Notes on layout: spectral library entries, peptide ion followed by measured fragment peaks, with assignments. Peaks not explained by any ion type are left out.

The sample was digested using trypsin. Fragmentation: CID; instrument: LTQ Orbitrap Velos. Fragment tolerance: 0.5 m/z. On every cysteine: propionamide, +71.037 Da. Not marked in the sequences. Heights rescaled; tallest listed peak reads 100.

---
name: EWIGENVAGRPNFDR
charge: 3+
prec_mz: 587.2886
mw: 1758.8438
mz_values: [298.15,325.12,411.16,431.29,466.83,468.16,482.32,516.32,573.37,637.96,648.33,649.36,666.44,711.36,723.06,810.36]
intensity_values: [3,11,9,20,26,3,45,7,30,14,8,2,100,2,29,12]
label: ["b(2)-H2O","y(5)²⁺","b(3)-H2O","y(7)²⁺","y(8)²⁺","b(4)-H2O","y(13)³⁺","y(9)²⁺","y(10)²⁺","y(11)²⁺","y(5)","y(5) iso1","y(12)²⁺","b(6)-H2O","y(13)²⁺","b(7)-H2O"]
Estimated confidence: near certain